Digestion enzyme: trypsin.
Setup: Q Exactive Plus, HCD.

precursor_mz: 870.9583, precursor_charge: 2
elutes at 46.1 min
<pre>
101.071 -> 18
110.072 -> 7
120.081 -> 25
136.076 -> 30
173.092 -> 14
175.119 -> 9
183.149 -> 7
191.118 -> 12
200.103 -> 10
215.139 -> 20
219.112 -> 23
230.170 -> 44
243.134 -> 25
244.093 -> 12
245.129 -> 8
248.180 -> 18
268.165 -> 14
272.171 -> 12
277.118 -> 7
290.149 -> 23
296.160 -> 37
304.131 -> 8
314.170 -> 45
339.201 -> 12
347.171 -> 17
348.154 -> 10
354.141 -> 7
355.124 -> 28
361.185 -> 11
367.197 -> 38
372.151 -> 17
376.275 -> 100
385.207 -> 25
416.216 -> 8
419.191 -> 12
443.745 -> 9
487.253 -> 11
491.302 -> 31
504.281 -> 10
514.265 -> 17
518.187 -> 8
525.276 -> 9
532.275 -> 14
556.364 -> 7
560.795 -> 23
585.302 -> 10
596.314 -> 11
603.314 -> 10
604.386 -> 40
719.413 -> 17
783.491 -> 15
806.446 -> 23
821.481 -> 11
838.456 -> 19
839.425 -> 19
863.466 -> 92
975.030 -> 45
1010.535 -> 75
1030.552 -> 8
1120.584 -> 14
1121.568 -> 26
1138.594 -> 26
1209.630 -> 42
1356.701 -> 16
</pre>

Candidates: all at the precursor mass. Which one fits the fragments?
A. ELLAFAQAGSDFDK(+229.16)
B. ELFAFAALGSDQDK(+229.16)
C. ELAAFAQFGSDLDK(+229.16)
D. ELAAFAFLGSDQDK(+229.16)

Candidate C. Matched b and y ions per candidate: 4 for A, 5 for B, 15 for C and 12 for D.

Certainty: 99%
Interpreted peaks: 376.275 = y1+, 491.302 = y2+, 604.386 = y3+, 719.413 = y4+, 806.446 = y5+, 863.466 = y6+, 1010.535 = y7+, 1138.594 = y8+, 1209.630 = y9+, 1356.701 = y10+, 243.134 = b2+, 314.170 = b3+, 385.207 = b4+, 532.275 = b5+, 603.314 = b6+, 1120.584 = y8-H2O+, 1121.568 = y8-NH3+, 560.795 = y8-H2O++, 596.314 = y9-H2O++, 296.160 = b3-H2O+, 367.197 = b4-H2O+, 514.265 = b5-H2O+, 585.302 = b6-H2O+, 215.139 = a2+, 504.281 = a5+, 191.118 = int. AF-CO, 200.103 = int. AQ, 219.112 = int. AF, 290.149 = int. AAF, 347.171 = int. FAQ, 361.185 = int. AAFA, 101.071 = Q immonium, 120.081 = F immonium, 230.170 = intact tag